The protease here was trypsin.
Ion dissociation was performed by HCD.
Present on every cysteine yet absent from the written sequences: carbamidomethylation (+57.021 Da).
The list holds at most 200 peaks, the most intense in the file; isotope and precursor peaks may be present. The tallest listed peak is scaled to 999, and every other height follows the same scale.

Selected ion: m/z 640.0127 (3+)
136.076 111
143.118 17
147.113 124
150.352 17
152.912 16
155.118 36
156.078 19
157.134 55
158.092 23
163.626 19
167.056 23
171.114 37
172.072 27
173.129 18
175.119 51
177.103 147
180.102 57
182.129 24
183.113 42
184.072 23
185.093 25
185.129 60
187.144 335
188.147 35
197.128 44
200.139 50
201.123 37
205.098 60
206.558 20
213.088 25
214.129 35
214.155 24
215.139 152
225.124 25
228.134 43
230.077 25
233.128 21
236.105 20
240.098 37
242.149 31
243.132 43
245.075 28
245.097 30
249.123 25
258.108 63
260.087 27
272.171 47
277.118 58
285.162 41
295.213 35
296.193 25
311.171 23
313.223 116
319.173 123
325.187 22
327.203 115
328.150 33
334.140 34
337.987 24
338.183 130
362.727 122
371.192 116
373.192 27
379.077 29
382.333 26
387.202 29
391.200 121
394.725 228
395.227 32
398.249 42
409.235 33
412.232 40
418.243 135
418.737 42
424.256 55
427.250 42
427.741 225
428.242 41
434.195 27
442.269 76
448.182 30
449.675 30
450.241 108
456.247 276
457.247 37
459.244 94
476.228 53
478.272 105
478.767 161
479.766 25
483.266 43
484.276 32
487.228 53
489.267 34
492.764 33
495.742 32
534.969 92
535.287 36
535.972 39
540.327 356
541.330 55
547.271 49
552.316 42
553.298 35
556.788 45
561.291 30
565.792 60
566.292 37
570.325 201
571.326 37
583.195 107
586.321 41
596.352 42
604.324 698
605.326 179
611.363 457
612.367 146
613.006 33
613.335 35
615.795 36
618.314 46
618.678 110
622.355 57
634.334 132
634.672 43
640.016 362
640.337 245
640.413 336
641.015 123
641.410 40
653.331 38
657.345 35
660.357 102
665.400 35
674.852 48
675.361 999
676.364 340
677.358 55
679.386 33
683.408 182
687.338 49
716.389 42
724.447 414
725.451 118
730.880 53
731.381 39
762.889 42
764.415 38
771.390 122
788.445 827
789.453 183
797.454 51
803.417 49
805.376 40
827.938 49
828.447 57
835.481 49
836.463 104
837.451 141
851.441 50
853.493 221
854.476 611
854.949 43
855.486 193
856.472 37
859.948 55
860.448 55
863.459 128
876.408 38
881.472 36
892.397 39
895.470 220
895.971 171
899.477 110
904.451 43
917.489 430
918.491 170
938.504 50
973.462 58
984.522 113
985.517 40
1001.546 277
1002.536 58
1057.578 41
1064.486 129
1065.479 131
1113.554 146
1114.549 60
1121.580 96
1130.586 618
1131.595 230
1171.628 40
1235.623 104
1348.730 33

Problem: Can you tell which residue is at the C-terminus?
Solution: Lysine, symbol K.

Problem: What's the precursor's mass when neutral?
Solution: 1917.016 Da, found by subtracting 1.00728 from the m/z and multiplying the difference by 3.

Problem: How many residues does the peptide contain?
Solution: The peptide has 17 residues.

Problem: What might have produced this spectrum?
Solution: KALEQLNGFELAGRPM(ox)K
Conf.: confident
Lower-ranked matches: n/a

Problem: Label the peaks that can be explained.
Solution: 147.113 y1, 157.134 int. AL-CO, 172.072 int. NG, 177.103 int. GF-CO, 182.129 b2-H2O, 183.113 b2-NH3, 185.129 int. AL, 200.139 b2, 205.098 int. GF, 214.129 int. GR, 214.155 int. QL-CO, 228.134 int. LN, 240.098 int. EQ-H2O, 242.149 int. QL, 245.097 int. PM(ox), 249.123 int. FE-CO, 258.108 int. EQ, 277.118 int. FE, 295.213 b3-H2O, 313.223 b3, 327.203 y3-CH4SO, 334.140 int. GFE, 338.183 y6^2+, 362.727 y7-CH4SO^2+, 371.192 int. LEQ, 373.192 y3-H2O, 391.200 y3, 394.725 y7^2+, 395.227 y7^2+ isotope, 398.249 int. LAGR, 418.737 b8-H2O^2+, 424.256 b4-H2O, 427.250 y8-CH4SO^2+, 427.741 b8^2+, 428.242 b8^2+ isotope, 442.269 b4, 448.182 int. NGFE, 450.241 y8-H2O^2+, 459.244 y8^2+, 484.276 int. LEQL, 492.764 b9-NH3^2+, 540.327 y5-CH4SO, 541.330 y5-CH4SO isotope, 552.316 b5-H2O, 553.298 b5-NH3, 556.788 b10-H2O^2+, 561.291 y10^2+, 565.792 b10^2+, 566.292 b10^2+ isotope, 570.325 b5, 571.326 b5 isotope, 604.324 y5, 605.326 y5 isotope, 611.363 y6-CH4SO, 612.367 y6-CH4SO isotope, 618.314 y11^2+, 618.678 p-CH4SO^3+, 634.334 p-NH3^3+, 634.672 p-NH3^3+ isotope, 640.016 p^3+, 665.400 b6-H2O, 674.852 y12^2+, 675.361 y6, 676.364 y6 isotope, 677.358 b13-H2O^2+, 683.408 b6, 724.447 y7-CH4SO, 725.451 y7-CH4SO isotope, 764.415 b14^2+, 788.445 y7, 789.453 y7 isotope, 797.454 b7, 836.463 b8-H2O, 837.451 b8-NH3, 851.441 y15-NH3^2+, 853.493 y8-CH4SO, 854.476 b8, 855.486 b8 isotope, 859.948 y15^2+, 860.448 y15^2+ isotope, 895.470 y16^2+, 895.971 y16^2+ isotope, 899.477 y8-H2O, 917.489 y8, 918.491 y8 isotope, 984.522 b9-NH3, 985.517 b9-NH3 isotope, 1001.546 b9, 1057.578 y10-CH4SO, 1113.554 b10-NH3, 1114.549 b10-NH3 isotope, 1121.580 y10, 1130.586 b10, 1131.595 b10 isotope, 1171.628 y11-CH4SO, 1235.623 y11